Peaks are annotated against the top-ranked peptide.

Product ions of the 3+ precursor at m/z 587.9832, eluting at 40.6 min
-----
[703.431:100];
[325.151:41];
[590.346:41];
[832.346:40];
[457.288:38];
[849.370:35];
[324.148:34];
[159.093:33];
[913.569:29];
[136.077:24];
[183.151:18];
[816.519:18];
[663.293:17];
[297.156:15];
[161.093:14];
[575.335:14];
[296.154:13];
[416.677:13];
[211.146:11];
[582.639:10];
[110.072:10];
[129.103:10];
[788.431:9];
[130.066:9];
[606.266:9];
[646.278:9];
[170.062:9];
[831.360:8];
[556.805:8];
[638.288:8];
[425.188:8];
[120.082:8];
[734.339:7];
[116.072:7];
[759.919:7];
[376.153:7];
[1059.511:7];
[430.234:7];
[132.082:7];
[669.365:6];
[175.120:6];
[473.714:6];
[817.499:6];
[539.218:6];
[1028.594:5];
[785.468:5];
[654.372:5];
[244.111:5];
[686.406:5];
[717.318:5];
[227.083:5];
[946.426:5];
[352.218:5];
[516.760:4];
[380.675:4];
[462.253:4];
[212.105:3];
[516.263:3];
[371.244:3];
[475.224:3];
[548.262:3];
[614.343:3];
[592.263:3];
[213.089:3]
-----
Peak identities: 703.431 [y5], 590.346 [y4], 832.346 [b8-NH3], 457.288 [y7++], 849.370 [b8], 159.093 [immonium W], 913.569 [y7], 183.151 [PI-CO internal], 816.519 [y6], 416.677 [b8-NH3++], 211.146 [PI internal], 110.072 [immonium H], 129.103 [y1-H2O], 788.431 [y14++], 606.266 [PNHAAD internal], 646.278 [b6-NH3], 831.360 [b8-H2O], 425.188 [b8++], 734.339 [b7], 759.919 [y13++], 1059.511 [b10], 473.714 [b9++], 1028.594 [y8], 654.372 [y11++], 244.111 [b2], 686.406 [y5-NH3], 717.318 [b7-NH3], 946.426 [b9], 352.218 [y5++], 212.105 [PN internal], 371.244 [ITR internal], 592.263 [b5], 213.089 [DP internal]
Candidate peptides:
- WGPNHAADPIITRWK - 0.99
PTMs: none | Mass error: +9.5 ppm | Bond coverage: 9 of 14 | Order taken from the database: P3-N4, T12-K15

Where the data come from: Source organism: Homo sapiens. Protein cleavage by trypsin. Peptide fragmentation: HCD.